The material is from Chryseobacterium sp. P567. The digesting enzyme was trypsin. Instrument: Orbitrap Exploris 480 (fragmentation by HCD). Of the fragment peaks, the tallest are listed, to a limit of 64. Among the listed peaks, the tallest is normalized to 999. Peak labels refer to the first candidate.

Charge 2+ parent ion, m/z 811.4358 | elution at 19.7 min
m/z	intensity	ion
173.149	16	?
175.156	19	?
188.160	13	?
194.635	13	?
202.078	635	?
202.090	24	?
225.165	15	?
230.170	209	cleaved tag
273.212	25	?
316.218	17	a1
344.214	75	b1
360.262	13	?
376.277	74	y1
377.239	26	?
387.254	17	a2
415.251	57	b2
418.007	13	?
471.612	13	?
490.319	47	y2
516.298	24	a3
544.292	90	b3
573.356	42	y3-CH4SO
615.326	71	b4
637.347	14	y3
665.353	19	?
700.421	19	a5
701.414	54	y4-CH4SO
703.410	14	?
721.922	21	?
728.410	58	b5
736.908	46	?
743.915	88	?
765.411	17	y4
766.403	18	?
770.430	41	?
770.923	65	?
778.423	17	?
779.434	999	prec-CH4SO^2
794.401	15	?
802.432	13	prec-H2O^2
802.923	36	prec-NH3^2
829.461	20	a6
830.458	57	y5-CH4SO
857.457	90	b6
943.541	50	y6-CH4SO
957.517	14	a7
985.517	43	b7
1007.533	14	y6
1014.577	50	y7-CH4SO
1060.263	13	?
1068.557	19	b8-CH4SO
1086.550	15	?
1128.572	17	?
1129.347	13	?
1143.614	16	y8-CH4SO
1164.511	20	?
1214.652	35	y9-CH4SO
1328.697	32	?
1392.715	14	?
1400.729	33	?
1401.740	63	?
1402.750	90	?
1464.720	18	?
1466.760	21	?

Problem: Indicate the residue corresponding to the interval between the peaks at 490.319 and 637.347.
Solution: With a residue mass of 147.035, methionine (M) with oxidation matches the gap of 147.028.

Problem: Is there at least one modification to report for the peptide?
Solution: Yes. Mods: a TMT 6/10/11-plex tag on the N-terminus, oxidation on M8 and a TMT 6/10/11-plex tag on K10.

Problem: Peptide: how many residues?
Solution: Its length is 10 residues.

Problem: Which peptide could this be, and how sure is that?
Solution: [TMT6plex]-NAEALEQM[Oxidation]NK[TMT6plex]
Confidence in the match: 0.99

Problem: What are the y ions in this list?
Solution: y1, y2, y3, y4 and y6.